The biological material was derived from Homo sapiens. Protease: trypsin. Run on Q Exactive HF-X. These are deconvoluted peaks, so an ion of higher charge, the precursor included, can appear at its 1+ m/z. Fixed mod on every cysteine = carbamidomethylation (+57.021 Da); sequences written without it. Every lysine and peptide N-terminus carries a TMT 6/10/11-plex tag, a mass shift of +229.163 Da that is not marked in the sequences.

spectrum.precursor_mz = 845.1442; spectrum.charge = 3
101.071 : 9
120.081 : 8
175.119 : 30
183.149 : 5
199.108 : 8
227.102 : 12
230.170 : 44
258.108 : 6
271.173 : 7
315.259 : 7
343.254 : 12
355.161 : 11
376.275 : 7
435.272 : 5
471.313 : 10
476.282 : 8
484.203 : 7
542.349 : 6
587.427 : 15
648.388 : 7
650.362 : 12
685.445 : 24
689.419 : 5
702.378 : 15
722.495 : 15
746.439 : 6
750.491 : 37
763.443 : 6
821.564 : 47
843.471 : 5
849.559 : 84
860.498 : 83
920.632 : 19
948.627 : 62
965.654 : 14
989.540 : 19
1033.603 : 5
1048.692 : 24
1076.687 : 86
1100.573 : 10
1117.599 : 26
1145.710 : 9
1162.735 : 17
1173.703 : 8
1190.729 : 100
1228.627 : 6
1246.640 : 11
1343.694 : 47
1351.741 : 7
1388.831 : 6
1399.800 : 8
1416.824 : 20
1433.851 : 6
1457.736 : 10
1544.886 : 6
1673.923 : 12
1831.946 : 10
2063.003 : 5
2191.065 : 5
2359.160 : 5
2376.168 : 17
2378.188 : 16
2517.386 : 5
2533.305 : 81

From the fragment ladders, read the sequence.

Converting the precursor at m/z 845.1442 (3+) to neutral mass gives 2532.411 Da.

y series read C-terminus first; origin at water plus a proton (19.018):
y1 175.119: +156.101 = R
y3 435.272: +260.153 = maybe F + L/I; order not shown
y5 650.362: +215.090 = maybe N + T, or Q + S; order not shown
y6 763.443: +113.081 = L/I
y7 860.498: +97.055 = P
y8 989.540: +129.042 = E
y9 1117.599: +128.059 = Q
y10 1246.640: +129.041 = E
y11 1343.694: +97.054 = P
y12 1457.736: +114.042 = N
Going from the last y ion to the whole peptide (MH+): 1075.68 = a gap, left open

b-ion series, N-terminus onward, starting at 1.007 (a proton):
b1 587.427: +586.420 = K(+229.16) with the terminal +229.16
b2 750.491: +163.064 = Y
b3 849.559: +99.068 = V
b4 948.627: +99.068 = V
b5 1076.687: +128.060 = Q
b6 1190.729: +114.042 = N
b8 1416.824: +226.095 = maybe E + P; order not shown
b9 1544.886: +128.062 = Q
b10 1673.923: +129.037 = E

What the steps support is KYVVQNPEQEPL<215.090><260.153>R; they leave the rest open. Each L may be isoleucine.

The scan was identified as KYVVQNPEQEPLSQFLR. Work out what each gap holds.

215.090: SQ, 215.091 by calculation
260.153: FL, 260.152 by calculation
Calculated mass 2532.411 Da; observed 2532.411 Da.

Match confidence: very high, 99%
Peaks accounted for:
101.071 imm. Q
120.081 imm. F
175.119 y1
199.108 PE-CO internal
227.102 PE internal
230.170 cleaved tag
258.108 EQ internal
271.173 y2-NH3
355.161 PEQ internal
435.272 y3
484.203 PEQE internal
587.427 b1
650.362 y5
722.495 a2
750.491 b2
763.443 y6
821.564 a3
843.471 y7-NH3
849.559 b3
860.498 y7
920.632 a4
948.627 b4
989.540 y8
1048.692 a5
1076.687 b5
1100.573 y9-NH3
1117.599 y9
1162.735 a6
1173.703 b6-NH3
1190.729 b6
1228.627 y10-H2O
1246.640 y10
1343.694 y11
1388.831 a8
1399.800 b8-NH3
1416.824 b8
1457.736 y12
1544.886 b9
1673.923 b10